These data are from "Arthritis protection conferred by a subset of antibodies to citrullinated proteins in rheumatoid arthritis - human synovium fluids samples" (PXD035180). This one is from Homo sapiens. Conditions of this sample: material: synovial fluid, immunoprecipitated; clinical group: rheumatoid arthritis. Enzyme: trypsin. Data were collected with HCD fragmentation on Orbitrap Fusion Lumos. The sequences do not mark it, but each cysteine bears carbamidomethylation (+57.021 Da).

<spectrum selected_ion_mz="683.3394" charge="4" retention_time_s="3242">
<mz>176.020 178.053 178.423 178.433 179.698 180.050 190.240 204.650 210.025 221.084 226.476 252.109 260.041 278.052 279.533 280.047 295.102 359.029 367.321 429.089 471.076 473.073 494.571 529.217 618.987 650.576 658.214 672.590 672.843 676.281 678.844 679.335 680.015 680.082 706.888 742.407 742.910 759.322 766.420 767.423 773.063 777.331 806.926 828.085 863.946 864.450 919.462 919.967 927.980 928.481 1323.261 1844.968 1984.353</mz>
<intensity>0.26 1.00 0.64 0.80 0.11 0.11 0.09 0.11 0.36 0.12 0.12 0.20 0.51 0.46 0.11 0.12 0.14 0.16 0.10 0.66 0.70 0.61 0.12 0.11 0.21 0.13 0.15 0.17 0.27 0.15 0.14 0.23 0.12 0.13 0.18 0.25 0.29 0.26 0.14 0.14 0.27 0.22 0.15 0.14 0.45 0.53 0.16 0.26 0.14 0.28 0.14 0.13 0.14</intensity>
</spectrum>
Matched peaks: [(766.42, "y6"), (706.89, "y11^2"), (742.41, "y12^2 +A"), (806.93, "y13^2 +E"), (863.95, "y14^2 +N"), (927.98, "y15^2 +Q"), (618.99, "y15^3"), (252.11, "b2 +[+43.0058]-AH"), (529.22, "b5 +YGG"), (676.28, "b6 +F"), (777.33, "b7 +T"), (919.46, "y15-17^2"), (759.32, "b7-18"), (678.84, "precursor-18^4"), (742.91, "y12^2 M+1"), (864.45, "y14^2 M+1"), (919.97, "y15-17^2 M+1"), (928.48, "y15^2 M+1")]
Shortlist:
1) [+43.0058]-AHYGGFTVQNEANKYQISVNKYR (35%)
Observed mass: 2729.328 Da